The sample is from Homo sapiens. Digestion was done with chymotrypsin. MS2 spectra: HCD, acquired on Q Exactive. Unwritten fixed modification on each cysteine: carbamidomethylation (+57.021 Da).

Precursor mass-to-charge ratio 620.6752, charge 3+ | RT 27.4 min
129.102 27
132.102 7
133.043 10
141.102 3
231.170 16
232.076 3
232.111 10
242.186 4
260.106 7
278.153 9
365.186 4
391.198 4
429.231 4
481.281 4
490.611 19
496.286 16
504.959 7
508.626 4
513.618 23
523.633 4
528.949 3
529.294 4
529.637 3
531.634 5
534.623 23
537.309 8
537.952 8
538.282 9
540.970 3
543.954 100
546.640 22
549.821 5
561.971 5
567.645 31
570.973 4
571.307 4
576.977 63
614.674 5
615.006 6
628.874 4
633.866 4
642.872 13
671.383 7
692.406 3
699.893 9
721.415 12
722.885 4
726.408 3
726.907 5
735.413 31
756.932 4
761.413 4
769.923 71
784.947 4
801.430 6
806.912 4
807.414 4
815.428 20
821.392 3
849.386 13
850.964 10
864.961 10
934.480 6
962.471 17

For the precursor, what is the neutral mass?
The calculation (m/z − 1.00728) × 3 returns 1859.004 Da.

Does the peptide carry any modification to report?
None to report.

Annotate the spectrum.
m/z 132.102: y(1)
m/z 231.170: y(2)
m/z 391.198: y(3)
m/z 365.186: b(6) 2+
m/z 429.231: b(7) 2+
m/z 549.821: b(9) 2+
m/z 642.872: b(11) 2+
m/z 671.383: b(12) 2+
m/z 699.893: b(13) 2+
m/z 735.413: b(14) 2+
m/z 815.428: b(15) 2+
m/z 864.961: b(16) 2+
m/z 633.866: b(11)-H2O 2+
m/z 726.408: b(14)-H2O 2+
m/z 806.912: b(15)-NH3 2+
m/z 614.674: parent-H2O 3+
m/z 133.043: C(cam) immonium
m/z 615.006: parent-H2O 3+ iso1
m/z 807.414: b(15)-NH3 2+ iso1

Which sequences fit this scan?
- SRRAEEKIKSVGGACVL	0.99

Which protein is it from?
Large ribosomal subunit protein uL15 (RPL27A, P46776), residues 130 to 146.